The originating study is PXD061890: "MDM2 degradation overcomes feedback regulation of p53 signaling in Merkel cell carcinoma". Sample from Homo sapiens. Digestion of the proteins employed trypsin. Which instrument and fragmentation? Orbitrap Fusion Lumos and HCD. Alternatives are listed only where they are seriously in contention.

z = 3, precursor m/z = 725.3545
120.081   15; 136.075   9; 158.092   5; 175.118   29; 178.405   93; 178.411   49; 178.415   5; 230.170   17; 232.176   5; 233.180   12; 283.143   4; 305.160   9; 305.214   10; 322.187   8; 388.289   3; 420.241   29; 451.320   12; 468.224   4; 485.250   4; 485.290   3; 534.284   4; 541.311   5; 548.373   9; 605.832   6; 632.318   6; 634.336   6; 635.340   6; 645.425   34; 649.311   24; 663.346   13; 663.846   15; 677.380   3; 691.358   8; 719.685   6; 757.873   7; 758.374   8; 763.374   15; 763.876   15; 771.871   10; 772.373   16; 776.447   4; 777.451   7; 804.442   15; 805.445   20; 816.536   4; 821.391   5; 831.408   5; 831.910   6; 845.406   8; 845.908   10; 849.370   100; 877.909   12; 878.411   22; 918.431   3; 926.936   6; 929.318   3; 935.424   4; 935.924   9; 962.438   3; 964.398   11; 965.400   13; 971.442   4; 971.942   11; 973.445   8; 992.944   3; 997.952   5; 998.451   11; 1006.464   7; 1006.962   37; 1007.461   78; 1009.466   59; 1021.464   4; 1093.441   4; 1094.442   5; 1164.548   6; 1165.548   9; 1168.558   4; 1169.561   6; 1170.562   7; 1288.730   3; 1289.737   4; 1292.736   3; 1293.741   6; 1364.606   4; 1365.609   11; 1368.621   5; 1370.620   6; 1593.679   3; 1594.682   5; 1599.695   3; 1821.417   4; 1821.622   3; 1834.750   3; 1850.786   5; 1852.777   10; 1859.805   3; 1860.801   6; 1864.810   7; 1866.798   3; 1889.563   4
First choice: [TMTpro]-DNDK[TMTpro]EDGC[Carbamidomethyl]FYFR
Chance of being right: 0.99
Chemical formula: C83[13C]14H142N20[15N]4O30S | Calculated monoisotopic mass: 2173.0395 Da | Precursor error: +1.0 ppm | Source protein: Structural maintenance of chromosomes flexible hinge domain-containing protein 1 (SMCHD1, A6NHR9) | Protein positions: 1438-1449 | Measured neutral mass: 2173.042 Da | Order not shown by the fragments: G7-C8
Matched peaks:
y1 175.118
y2 322.187
y3 485.250
y4 632.318
y6 849.370
y7 964.398
y8 1093.441
y9^2+ 763.374
y11^2+ 877.909
b1 420.241
b2 534.284
b3 649.311
b4^2+ 541.311
b5^2+ 605.832
b6^2+ 663.346
b8^2+ 771.871
b9^2+ 845.406
b10^2+ 926.936
y1-NH3 158.092
y2-NH3 305.160
y3-NH3 468.224
b10-NH3^2+ 918.431
prec-NH3^3+ 719.685
internal DK[TMTpro]E 677.380
imm. F 120.081
imm. Y 136.075
tag ion 305.214
b6^2+ isotope 663.846
y9^2+ isotope 763.876
b8^2+ isotope 772.373
b9^2+ isotope 845.908
y11^2+ isotope 878.411
y7 isotope 965.400
y8 isotope 1094.442